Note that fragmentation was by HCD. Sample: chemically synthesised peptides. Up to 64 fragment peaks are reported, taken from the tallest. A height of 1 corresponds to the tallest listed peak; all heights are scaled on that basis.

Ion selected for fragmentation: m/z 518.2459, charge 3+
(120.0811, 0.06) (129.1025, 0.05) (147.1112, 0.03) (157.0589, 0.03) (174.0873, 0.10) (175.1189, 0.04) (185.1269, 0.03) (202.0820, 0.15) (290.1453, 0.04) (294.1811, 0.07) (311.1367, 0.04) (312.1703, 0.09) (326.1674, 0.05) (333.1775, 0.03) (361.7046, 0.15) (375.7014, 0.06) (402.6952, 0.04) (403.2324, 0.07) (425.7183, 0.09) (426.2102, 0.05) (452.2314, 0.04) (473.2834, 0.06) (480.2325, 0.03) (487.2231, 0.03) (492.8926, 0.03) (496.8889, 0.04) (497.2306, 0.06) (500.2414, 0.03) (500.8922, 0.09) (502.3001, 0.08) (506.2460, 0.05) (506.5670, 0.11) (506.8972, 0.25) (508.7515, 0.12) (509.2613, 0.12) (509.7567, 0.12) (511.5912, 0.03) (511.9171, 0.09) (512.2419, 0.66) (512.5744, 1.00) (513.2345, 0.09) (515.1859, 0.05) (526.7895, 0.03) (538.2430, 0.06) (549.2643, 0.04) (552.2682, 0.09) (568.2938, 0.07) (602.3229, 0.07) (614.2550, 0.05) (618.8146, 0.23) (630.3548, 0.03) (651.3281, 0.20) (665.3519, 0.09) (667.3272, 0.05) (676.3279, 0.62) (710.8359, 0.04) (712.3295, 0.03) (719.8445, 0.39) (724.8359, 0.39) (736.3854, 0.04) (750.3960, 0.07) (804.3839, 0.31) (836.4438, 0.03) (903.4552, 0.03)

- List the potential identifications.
  NSDTNREALEEFK
Assignment confidence: 0.99
Alternative assignments: none

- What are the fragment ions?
  Imm-F 120.08; y_1-H2O 129.10; y_1 147.11; a_2 174.09; internal-AL 185.13; b_2 202.08; y_2 294.18; y_5++ 333.18; y_12+++ 480.23; internal-DTNR 487.22; prec-H2O+++ 512.24; prec-NH3+++ 512.57; y_4 552.27; y_9++ 568.29; y_10++ 618.81; y_5 665.35; y_11-H2O++ 667.33; y_11++ 676.33; y_12-H2O++ 710.84; y_12++ 719.84; y_6 736.39